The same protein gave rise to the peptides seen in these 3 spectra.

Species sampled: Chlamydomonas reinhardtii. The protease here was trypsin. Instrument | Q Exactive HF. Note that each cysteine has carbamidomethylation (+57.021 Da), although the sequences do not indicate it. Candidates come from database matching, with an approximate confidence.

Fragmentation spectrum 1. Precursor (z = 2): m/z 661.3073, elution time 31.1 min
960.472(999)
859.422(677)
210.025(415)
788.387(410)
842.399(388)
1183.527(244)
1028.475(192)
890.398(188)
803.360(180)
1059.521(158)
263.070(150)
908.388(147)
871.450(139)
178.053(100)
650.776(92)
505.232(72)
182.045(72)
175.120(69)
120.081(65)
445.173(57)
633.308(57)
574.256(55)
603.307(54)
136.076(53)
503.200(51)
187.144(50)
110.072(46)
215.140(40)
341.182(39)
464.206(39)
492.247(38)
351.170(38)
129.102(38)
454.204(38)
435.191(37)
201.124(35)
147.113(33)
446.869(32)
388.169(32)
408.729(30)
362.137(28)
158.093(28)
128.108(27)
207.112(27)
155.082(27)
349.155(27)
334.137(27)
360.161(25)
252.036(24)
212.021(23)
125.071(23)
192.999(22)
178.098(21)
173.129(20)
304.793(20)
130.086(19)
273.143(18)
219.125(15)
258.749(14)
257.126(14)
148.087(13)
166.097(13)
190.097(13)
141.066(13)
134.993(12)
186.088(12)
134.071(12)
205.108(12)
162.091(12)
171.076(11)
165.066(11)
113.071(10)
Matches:
- DM[+15.9949]VTAGQVEEAR, probability 95%
Fragment annotation: y9 = 960.472, y8 = 859.422, y7 = 788.387, y8-NH3 = 842.399, b2 = 263.070, y1 = 175.120, b4-H2O = 445.173, y5 = 603.307, internal-VT = 201.124, b3 = 362.137, y1-NH3 = 158.093, a3 = 334.137, internal-VT-CO = 173.129, internal-AGQ = 257.126, internal-GQ = 186.088

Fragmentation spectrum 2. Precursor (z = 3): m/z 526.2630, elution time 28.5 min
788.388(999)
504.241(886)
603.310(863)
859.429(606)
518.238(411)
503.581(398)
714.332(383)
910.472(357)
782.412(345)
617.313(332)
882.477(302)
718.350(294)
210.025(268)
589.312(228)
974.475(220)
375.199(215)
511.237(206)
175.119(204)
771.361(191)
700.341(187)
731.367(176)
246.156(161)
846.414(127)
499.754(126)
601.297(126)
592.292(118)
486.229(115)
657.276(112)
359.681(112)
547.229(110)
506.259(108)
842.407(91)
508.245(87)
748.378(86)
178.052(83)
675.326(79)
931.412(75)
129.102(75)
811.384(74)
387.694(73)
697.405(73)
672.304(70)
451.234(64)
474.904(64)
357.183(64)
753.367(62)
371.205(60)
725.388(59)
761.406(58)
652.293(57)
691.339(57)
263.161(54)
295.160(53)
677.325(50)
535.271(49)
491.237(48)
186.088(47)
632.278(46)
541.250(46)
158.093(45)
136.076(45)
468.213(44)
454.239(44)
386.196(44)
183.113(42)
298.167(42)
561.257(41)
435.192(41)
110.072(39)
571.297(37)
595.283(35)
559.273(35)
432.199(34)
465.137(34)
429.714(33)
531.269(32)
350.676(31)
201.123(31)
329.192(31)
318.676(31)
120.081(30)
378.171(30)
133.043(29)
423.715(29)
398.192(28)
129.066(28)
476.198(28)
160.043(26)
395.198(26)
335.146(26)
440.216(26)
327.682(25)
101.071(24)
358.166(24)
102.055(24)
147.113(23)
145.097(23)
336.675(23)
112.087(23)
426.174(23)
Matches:
- VRDM[+15.9949]VTAGQVEEAR, probability 99%
Fragment annotation: y7 = 788.388, y4 = 504.241, y5 = 603.310, y8 = 859.429, b4 = 518.238, b9-CH4SO = 910.472, b8-CH4SO = 782.412, b5 = 617.313, b6 = 718.350, a5 = 589.312, b9 = 974.475, y3 = 375.199, y1 = 175.119, y7-NH3 = 771.361, b6-H2O = 700.341, y6 = 731.367, y2 = 246.156, b8 = 846.414, y4-H2O = 486.229, b6++ = 359.681, y8-NH3 = 842.407, y3-H2O = 357.183, b3 = 371.205, y12-H2O++ = 652.293, internal-GQ = 186.088, y1-NH3 = 158.093, b4-CH4SO = 454.239, b7-H2O++ = 386.196, internal-VT-H2O = 183.113, y11-NH3++ = 595.283, b6-H2O++ = 350.676, internal-VT = 201.123, b2-NH3++ = 120.081, b8++ = 423.715, internal-AG = 129.066, b7++ = 395.198, imm. Q = 101.071, imm. E = 102.055, imm. R-NH3 = 112.087

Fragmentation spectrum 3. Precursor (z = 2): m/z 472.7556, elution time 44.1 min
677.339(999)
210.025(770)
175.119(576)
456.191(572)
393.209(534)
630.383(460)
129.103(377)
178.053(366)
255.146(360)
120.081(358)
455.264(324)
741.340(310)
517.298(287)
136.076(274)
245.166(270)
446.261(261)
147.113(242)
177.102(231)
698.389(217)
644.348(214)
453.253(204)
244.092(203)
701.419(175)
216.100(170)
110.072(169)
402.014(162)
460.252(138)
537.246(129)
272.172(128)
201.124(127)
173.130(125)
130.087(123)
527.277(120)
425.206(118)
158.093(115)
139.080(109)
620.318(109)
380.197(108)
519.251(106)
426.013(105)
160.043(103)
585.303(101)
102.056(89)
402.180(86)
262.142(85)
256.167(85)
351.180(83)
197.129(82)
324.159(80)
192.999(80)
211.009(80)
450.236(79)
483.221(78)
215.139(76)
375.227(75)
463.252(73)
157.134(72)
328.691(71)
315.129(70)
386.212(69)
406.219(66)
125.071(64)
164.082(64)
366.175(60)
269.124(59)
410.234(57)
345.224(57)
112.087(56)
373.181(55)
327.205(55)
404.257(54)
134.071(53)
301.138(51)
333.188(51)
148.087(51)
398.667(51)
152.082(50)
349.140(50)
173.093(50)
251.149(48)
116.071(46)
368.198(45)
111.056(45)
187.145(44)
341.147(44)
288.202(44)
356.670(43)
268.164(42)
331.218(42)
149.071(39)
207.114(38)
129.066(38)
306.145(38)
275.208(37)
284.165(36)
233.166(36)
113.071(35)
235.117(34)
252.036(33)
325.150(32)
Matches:
- NEALAALDK, probability 99%
Fragment annotation: y6 = 630.383, y1-H2O = 129.103, y5 = 517.298, y4 = 446.261, y1 = 147.113, b2 = 244.092, y7 = 701.419, a2 = 216.100, y1-NH3 = 130.087, imm. E = 102.056, y2 = 262.142, y3 = 375.227, b3 = 315.129

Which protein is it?
Proton pump-interactor 1 (CHLRE_03g194350v5, A0A2K3DYI3).

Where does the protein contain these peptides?
NEALAALDK (280-288), VRDMVTAGQVEEAR (310-323), DMVTAGQVEEAR (312-323).

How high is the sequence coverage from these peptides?
23 of the 652 residues, or 4%.